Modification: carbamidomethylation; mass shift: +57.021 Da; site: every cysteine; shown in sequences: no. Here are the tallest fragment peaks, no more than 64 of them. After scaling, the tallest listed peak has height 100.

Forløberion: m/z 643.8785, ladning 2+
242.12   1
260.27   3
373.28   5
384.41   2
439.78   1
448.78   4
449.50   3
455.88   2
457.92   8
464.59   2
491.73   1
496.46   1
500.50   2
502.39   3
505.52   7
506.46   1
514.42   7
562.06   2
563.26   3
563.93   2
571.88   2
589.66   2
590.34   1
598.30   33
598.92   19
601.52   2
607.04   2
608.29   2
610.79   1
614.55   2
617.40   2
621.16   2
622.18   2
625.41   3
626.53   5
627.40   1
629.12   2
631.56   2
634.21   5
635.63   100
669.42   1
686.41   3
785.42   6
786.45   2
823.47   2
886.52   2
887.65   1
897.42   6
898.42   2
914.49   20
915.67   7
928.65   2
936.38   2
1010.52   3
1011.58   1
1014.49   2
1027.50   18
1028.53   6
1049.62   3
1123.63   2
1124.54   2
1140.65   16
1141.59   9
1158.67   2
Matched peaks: none
Top hit: no confident match
Neutral mass: 1285.742 Da

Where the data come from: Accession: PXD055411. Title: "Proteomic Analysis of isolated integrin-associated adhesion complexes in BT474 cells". The material is from Homo sapiens. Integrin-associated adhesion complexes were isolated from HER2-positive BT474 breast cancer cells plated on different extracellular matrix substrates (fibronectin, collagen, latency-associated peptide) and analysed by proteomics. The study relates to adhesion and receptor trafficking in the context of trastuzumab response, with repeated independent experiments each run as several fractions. Spectra were acquired on LTQ FT. Fragment masses are of low resolution, good to about 0.5 m/z.